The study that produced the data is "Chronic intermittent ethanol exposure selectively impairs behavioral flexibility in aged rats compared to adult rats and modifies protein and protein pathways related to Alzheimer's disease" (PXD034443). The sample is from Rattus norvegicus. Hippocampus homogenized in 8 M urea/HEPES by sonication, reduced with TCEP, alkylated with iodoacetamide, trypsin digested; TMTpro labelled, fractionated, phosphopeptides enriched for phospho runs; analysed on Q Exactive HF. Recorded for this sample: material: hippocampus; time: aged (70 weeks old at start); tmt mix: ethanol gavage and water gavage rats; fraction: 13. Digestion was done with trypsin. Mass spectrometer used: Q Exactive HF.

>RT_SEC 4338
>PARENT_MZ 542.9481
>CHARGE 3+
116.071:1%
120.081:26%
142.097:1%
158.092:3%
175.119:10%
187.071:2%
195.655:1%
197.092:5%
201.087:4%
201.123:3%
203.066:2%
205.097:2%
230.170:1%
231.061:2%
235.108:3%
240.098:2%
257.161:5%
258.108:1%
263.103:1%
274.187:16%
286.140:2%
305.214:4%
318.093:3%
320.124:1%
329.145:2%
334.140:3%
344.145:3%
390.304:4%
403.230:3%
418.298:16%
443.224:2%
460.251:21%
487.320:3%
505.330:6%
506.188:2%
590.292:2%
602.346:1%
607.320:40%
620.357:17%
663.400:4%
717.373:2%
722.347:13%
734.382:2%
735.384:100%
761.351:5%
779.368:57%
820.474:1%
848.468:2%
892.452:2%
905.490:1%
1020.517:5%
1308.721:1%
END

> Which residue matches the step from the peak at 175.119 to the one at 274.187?
Gap: 99.068 | Match: valine (V) | Residue mass: 99.068

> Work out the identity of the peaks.
120.081: imm(F), 158.092: y1-NH3, 175.119: y1, 187.071: int(GE), 203.066: int(SD), 205.097: int(FG), 231.061: int(DD), 235.108: int(DF-CO), 257.161: y2-NH3, 263.103: int(DF), 274.187: y2, 286.140: int(DIG), 305.214: cleaved tag, 318.093: int(SDD), 320.124: int(GDF), 334.140: int(FGE), 344.145: int(DDI), 390.304: a1, 403.230: y3, 418.298: b1, 443.224: y4-NH3, 460.251: y4, 487.320: b2-H2O, 505.330: b2, 590.292: y5-NH3, 602.346: b3-H2O, 607.320: y5, 620.357: b3, 717.373: b4-H2O, 722.347: y6, 735.384: b4, 761.351: y7-H2O, 779.368: y7, 820.474: a5, 848.468: b5, 892.452: y8, 905.490: b6, 1020.517: b7

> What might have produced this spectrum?
[TMTpro]-LSDDIGDFGEVR, very strong

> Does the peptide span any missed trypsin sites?
Missed sites: 0.

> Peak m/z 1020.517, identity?
The peak at m/z 1020.517 is the ion b7, which here means the first 7 residues (LSDDIGD), charge 1+.

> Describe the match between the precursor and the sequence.
m/z (calc) = 542.9480; error = +0.2 ppm.